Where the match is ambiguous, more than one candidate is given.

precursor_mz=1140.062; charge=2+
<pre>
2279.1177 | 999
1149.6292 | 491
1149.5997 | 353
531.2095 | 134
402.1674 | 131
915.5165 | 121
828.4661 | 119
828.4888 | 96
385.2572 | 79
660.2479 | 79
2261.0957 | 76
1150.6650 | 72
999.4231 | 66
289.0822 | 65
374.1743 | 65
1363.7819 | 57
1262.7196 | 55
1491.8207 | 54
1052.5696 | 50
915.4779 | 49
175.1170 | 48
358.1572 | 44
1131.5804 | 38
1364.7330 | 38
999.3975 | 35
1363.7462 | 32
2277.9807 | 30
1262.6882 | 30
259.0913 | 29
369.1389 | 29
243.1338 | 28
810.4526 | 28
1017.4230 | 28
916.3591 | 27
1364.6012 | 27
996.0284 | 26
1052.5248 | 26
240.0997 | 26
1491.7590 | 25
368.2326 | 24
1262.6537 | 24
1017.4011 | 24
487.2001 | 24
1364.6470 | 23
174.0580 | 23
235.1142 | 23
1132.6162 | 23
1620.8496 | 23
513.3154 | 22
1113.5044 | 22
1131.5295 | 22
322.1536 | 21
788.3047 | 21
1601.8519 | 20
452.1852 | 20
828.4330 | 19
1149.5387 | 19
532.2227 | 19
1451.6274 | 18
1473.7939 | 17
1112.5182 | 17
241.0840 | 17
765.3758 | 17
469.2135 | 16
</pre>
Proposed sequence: (+42.01)-MDLEEQQTLPHSPFAQPIR (0.99)
Matched intensity: 45%
Bonds covered: 15 of 18
Fragment ions:
b1	174.06
y1	175.12
LE internal	243.13
EE internal	259.09
b2	289.08
DLE internal	358.16
y3-NH3	368.23
a3	374.17
y3	385.26
b3	402.17
HSPF internal	469.21
DLEE internal	487.20
y4	513.32
b4	531.21
b5	660.25
b6	788.30
y7	828.47
y8	915.52
b7	916.36
y17^2+	996.03
b8-H2O	999.40
b8	1017.42
y9	1052.57
parent-NH3^2+	1131.53
y10	1149.63
y11	1262.69
y12	1363.75
b11	1364.60
b12	1451.63
y13-H2O	1473.79
y13	1491.82
y14-H2O	1601.85

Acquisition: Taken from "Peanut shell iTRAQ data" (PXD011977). Sample from Arachis hypogaea. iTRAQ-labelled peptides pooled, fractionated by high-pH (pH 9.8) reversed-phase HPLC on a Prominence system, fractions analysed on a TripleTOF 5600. Recorded for this sample: run type: fraction series; material: shell; extract: high-pH reversed-phase peptide fraction; itraq channels: mixed treatment conditions. Digest: trypsin. Run on TripleTOF 5600.